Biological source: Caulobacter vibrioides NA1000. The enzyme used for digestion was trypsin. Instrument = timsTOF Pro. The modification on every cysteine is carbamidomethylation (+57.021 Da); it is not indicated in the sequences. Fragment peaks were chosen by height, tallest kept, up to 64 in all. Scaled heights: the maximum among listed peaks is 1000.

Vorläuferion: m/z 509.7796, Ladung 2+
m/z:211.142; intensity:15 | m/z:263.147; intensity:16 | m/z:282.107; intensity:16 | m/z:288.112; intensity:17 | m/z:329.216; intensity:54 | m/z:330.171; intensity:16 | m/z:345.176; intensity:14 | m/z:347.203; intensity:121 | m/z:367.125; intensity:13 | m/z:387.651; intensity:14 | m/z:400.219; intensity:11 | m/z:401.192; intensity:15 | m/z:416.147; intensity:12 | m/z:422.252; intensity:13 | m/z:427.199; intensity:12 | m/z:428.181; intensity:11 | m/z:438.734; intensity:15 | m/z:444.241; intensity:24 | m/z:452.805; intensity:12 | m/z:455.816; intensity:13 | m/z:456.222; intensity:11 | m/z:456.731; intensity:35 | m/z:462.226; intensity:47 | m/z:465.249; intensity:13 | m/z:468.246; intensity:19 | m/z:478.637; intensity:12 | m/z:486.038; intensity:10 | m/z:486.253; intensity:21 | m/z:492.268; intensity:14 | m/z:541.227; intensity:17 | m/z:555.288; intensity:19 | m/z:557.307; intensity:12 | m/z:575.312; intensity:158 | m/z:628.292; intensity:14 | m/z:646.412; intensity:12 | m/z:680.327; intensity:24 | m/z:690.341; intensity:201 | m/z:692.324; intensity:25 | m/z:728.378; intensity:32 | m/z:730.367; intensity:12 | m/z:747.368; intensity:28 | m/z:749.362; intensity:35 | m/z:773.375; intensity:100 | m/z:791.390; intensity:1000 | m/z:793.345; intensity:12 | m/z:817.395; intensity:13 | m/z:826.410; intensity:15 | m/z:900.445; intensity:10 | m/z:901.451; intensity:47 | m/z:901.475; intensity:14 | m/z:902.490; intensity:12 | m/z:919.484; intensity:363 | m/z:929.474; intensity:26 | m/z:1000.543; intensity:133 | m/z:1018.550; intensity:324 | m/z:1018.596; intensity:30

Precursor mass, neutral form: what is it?
Using (m/z − 1.00728) × 2, the mass is 1017.545 Da.

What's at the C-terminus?
Arginine, written R.

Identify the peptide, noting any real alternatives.
VKTDLDTAR [99%]

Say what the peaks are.
b2-NH3+	211.14
b3+	329.22
y3-NH3+	330.17
int KTD	345.18
y3+	347.20
b4+	444.24
y4+	462.23
y5-H2O+	557.31
y5+	575.31
y6+	690.34
y7-H2O+	773.38
y7+	791.39
y8-H2O+	901.48
y8+	919.48
prec+	1018.55
Probable co-eluting peptide: GTIGHVDHGK, charge 2, m/z 510.76; its peaks: y4+ 456.22, y5+ 555.29, y7+ 749.36, b8+ 817.40